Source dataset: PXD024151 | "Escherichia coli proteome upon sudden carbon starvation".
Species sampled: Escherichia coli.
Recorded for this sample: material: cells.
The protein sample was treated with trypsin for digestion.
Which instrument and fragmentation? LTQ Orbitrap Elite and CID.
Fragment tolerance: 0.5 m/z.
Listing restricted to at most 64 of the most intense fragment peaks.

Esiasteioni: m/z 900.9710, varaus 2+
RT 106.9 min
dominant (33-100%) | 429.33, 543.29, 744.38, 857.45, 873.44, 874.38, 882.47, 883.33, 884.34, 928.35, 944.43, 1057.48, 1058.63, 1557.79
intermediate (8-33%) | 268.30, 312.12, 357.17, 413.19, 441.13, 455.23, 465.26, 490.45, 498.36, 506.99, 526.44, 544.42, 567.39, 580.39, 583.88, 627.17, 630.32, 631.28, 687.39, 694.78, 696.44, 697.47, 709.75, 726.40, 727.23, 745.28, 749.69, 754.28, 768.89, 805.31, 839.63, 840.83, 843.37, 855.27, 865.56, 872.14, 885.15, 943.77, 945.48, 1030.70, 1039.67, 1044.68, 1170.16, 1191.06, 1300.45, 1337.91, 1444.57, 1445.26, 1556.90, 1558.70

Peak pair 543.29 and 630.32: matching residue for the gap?
Taking the difference yields 87.03, in agreement with serine (S), residue mass 87.03.

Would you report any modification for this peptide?
No, none to report.

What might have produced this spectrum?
{"ALESTELLAENSADLPK": "very strong"}

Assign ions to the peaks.
944.43	y(9)
857.45	b(8)
1057.48	y(10)
744.38	y(7) or b(7)
873.44	y(8)
1058.63	y(10) 13C
928.35	b(9)
543.29	y(5)
874.38	y(8) 13C
1557.79	b(15)
1558.70	b(15) 13C
630.32	y(6)
455.23	y(4)-NH3
631.28	b(6)
357.17	y(3)
726.40	y(7)-H2O or b(7)-H2O
544.42	y(5) 13C
945.48	y(9) 13C
865.56	y(16)²⁺
1444.57	b(14)

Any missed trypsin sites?
Count: 0.

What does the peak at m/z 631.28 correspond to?
m/z 631.28 is assigned as b(6), that is, the first 6 residues (ALESTE), charge 1+.